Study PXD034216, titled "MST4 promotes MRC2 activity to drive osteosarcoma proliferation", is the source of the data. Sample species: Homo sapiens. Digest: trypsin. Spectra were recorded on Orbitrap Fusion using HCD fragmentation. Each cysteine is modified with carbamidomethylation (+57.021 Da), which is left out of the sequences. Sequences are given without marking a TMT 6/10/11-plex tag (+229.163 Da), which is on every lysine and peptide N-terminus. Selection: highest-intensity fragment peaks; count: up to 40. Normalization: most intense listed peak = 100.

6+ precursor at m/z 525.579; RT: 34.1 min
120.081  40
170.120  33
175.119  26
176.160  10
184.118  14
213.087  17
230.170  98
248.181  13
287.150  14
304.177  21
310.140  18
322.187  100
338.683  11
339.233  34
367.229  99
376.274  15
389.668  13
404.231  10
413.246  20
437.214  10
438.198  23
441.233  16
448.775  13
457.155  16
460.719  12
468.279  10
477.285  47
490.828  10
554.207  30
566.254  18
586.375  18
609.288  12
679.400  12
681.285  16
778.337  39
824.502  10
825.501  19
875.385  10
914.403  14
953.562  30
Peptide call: HPPDEDFRGPPDEDFRHPPDEDFR
Match probability: 90%
Lower-ranked matches: none found
PTMs: only the fixed ones
Molecular formula: C136[13C]4H195N38[15N]O45
Theoretical neutral mass: 3147.4274 Da
Intensity explained: 69%
Bonds covered: 10 of 23
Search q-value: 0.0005
Annotation: {"imm(F)": 120.081, "y1+": 175.119, "b1++": 184.118, "int PD": 213.087, "whole tag": 230.170, "y2-H2O+": 304.177, "int PPD": 310.140, "y2+": 322.187, "b4++": 338.683, "a1+": 339.233, "b1+": 367.229, "y6++": 389.668, "y3+": 437.214, "y7++": 438.198, "int FRH": 441.233, "int PDED": 457.155, "b6++": 460.719, "int PPDED": 554.207, "y4+": 566.254, "y5+": 681.285, "y6+": 778.337, "y7+": 875.385}